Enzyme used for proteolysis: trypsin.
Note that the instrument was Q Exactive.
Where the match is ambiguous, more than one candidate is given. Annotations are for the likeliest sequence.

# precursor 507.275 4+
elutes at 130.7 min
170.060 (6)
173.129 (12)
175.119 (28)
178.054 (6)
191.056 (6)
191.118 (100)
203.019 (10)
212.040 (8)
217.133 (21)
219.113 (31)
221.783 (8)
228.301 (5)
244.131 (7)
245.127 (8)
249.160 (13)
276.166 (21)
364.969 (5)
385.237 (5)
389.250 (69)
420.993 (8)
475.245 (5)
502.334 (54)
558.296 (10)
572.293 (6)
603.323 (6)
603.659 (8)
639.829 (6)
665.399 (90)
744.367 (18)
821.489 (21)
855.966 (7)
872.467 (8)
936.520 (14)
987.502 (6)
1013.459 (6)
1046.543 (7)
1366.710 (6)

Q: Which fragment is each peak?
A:
- 175.12: y1
- 276.17: y2
- 389.25: y3
- 502.33: y4
- 665.40: y5
- 821.49: y7
- 936.52: y8
- 855.97: y14++
- 603.32: y15+++
- 219.11: b2
- 191.12: a2
- 217.13: internal PF-CO
- 244.13: internal KD
- 245.13: internal PF
- 744.37: internal PFDRVE
- 603.66: y15+++ iso1

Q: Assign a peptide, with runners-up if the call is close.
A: FAPFDRVEKDGVYILTR, probability 99%